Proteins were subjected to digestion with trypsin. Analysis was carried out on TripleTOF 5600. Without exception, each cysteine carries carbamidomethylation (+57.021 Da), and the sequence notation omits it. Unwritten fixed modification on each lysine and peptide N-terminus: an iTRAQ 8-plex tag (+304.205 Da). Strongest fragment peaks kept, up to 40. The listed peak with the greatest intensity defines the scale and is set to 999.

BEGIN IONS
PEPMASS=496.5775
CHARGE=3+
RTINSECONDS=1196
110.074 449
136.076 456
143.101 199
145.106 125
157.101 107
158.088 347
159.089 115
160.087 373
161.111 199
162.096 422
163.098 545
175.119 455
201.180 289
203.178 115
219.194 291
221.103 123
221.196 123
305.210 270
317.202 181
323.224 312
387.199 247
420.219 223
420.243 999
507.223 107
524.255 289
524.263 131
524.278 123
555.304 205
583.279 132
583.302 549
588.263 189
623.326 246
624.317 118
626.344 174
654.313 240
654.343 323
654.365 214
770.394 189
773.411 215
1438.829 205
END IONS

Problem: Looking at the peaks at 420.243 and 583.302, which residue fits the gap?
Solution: For a gap of 163.059, the match is tyrosine (Y), with residue mass 163.063.

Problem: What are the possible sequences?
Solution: DYAFVHM[Oxidation]ER (confidence 98%)

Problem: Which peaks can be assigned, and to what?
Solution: 175.119 [y1], 588.263 [y4], 420.243 [b1], 583.302 [b2], 654.343 [b3], 387.199 [y3-CH4SO], 524.263 [y4-CH4SO], 623.326 [y5-CH4SO], 770.394 [y6-CH4SO], 555.304 [a2], 626.344 [a3], 110.074 [imm H], 136.076 [imm Y]